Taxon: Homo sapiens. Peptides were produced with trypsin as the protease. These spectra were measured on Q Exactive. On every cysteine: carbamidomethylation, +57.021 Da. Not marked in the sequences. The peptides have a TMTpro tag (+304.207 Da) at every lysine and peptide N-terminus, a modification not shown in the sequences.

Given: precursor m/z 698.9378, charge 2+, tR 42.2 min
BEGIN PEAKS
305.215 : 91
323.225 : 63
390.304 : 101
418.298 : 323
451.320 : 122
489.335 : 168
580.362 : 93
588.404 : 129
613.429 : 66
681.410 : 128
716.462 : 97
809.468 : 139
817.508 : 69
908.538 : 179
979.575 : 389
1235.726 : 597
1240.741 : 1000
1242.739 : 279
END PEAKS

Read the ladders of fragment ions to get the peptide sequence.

A neutral mass of 1395.861 Da follows from the precursor at m/z 698.9378 with charge 2+.

The y ions, taken from the C-terminus, build up from water plus a proton (19.018):
y1 451.320: +432.302 = K(+304.21)
y2 580.362: +129.042 = E
y3 681.410: +101.048 = T
y4 809.468: +128.058 = Q
y5 908.538: +99.070 = V
y6 979.575: +71.037 = A
MH+ minus the last y ion: 417.29 = L/I with the terminal +304.21

The b ions, taken from the N-terminus, build up from a proton (1.007):
b1 418.298: +417.291 = L/I with the terminal +304.21
b2 489.335: +71.037 = A
b3 588.404: +99.069 = V
b4 716.462: +128.058 = Q
b5 817.508: +101.046 = T
Interval from the last b ion to the full peptide (MH+ less H2O): 561.35 = possibly E + K(+304.21) (order not shown)

Record: peptide IAVQTEK, matched; mass 1395.858 Da, calculated. These steps cannot tell L from I.

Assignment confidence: high
Assignments: tag ion at 305.215, a1 at 390.304, b1 at 418.298, y1 at 451.320, b2 at 489.335, y2 at 580.362, b3 at 588.404, y3 at 681.410, b4 at 716.462, y4 at 809.468, b5 at 817.508, y5 at 908.538, y6 at 979.575